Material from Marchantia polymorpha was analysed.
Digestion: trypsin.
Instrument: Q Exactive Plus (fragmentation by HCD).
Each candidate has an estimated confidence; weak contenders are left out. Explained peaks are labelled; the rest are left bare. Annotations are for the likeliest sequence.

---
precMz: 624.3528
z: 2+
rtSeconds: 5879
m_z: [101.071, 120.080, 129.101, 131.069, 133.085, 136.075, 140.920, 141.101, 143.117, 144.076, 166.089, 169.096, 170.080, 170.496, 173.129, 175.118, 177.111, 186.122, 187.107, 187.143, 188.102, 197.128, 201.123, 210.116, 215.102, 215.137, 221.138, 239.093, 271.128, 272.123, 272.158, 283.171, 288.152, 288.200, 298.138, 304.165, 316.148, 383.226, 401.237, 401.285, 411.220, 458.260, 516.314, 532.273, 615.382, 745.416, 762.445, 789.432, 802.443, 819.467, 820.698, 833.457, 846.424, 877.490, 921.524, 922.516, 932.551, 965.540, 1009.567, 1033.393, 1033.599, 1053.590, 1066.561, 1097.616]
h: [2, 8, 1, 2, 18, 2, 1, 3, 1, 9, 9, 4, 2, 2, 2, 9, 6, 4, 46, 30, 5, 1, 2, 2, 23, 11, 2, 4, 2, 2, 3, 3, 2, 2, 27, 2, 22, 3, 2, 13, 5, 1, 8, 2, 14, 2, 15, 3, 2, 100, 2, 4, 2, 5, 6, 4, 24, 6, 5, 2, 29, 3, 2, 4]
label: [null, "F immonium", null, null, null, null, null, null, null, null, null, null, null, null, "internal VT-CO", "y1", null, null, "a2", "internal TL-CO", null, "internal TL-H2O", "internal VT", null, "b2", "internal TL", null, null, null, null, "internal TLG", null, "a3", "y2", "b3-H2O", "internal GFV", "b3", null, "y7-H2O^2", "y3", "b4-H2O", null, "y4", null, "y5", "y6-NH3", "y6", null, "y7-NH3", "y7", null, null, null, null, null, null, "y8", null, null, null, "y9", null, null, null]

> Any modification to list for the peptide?
No modifications to list.

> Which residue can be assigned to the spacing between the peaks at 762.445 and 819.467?
The spacing comes out at 57.022. That corresponds to glycine (G), residue mass 57.021.

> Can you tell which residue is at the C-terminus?
Residue: arginine (R).

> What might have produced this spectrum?
DVTLGFVDLLR
Est. probability: 99%